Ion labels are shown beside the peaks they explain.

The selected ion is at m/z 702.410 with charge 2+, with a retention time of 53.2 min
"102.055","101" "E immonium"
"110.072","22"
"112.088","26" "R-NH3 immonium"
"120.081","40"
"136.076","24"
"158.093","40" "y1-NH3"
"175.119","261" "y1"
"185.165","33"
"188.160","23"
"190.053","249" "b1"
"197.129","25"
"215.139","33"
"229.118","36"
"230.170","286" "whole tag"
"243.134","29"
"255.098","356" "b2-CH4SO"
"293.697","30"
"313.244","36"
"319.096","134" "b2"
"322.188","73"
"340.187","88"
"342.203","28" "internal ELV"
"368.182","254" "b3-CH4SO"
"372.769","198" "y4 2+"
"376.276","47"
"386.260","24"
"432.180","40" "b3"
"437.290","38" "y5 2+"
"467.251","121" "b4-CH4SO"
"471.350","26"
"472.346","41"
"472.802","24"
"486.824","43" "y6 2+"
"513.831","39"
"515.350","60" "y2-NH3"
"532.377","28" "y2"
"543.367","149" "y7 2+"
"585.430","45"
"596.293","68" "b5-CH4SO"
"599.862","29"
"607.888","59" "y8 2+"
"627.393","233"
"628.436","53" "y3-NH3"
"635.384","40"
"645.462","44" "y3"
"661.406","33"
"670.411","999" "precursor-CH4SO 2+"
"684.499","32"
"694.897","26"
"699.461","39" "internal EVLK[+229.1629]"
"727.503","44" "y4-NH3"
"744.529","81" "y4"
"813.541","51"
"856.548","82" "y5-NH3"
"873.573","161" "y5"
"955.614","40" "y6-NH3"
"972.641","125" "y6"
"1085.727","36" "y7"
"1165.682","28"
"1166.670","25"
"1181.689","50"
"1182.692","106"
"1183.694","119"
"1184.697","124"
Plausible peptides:
1. [+42.0106]-M[+15.9949]ELVEVLK[+229.1629]R [almost certain]
Modified residues: acetylation on the N-terminus, oxidation on M1 and a TMT 6/10/11-plex tag on K8
Chemical formula: C59[13C]4H111N14[15N]O18S
Intensity explained: 72%
Bonds covered: 8 of 8
Protein match: NADH dehydrogenase [ubiquinone] 1 alpha subcomplex subunit 12 (Ndufa12, Q7TMF3)
Position in protein: 1-9
Organism: Mus musculus
Stretches of unproven order: none

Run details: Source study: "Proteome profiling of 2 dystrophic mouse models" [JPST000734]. Origin (species): Mus musculus. The sample: strain: C57BL/6 background; material: tibialis anterior muscle; health: mixed: healthy and Duchenne muscular dystrophy models; time: 16 weeks of age; multiplexed genotypes: wild type, mdx, mdx52 (3 mice each); fraction: IEF fraction 52. Protease used: trypsin. Fragmentation was carried out by HCD, with Q Exactive as the instrument.